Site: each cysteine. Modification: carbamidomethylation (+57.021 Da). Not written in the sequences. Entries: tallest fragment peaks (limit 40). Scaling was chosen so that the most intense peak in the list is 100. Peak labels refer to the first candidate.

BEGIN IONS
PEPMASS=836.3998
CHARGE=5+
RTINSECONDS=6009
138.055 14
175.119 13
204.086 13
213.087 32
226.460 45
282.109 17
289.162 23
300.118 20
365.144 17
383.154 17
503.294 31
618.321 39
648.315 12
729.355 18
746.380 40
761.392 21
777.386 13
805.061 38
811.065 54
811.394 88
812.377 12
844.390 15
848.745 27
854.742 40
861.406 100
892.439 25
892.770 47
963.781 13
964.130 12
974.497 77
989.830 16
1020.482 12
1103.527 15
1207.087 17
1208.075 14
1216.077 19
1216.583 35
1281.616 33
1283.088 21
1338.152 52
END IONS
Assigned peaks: y1 +R 175.119; y2 +N 289.162; y4 +TI 503.294; y5 +D 618.321; y6 +Q 746.380; y7 +D 861.406; y8 +I 974.497; y9 +E 1103.527; b20 3+ 777.386; b21 2+ +T 1216.077; b21 3+ 811.065; b22 2+ +M 1281.616; b22 3+ 854.742; b23 2+ +L 1338.152; b23 3+ 892.439; y6-NH3 729.355; y7-NH3 844.390; b21-H2O 2+ 1207.087; int(PD) 213.087; int(PDS-H2O) 282.109; int(PDS) 300.118; b21 3+ 13C 811.394; b23 3+ 13C 892.770; b21 2+ 13C 1216.583
Assignment: EQGLRDIASTPHELYRNDYATMLPDSTEIDQDTINR
Chance of being right: 90%
Formula: C176H277N51O65S | Bond coverage: 12 of 35 | Source protein: Collagen alpha-2(VI) chain (COL6A2, P12110) | Species: Homo sapiens | Measured neutral mass: 4176.963 Da

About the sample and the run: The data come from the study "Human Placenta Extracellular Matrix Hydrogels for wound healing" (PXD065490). The biological source of the sample is Homo sapiens. Recorded for this sample: material: decellularized placental extracellular matrix. For digestion, trypsin was used. The experiment used Orbitrap Exploris 480 as its mass spectrometer.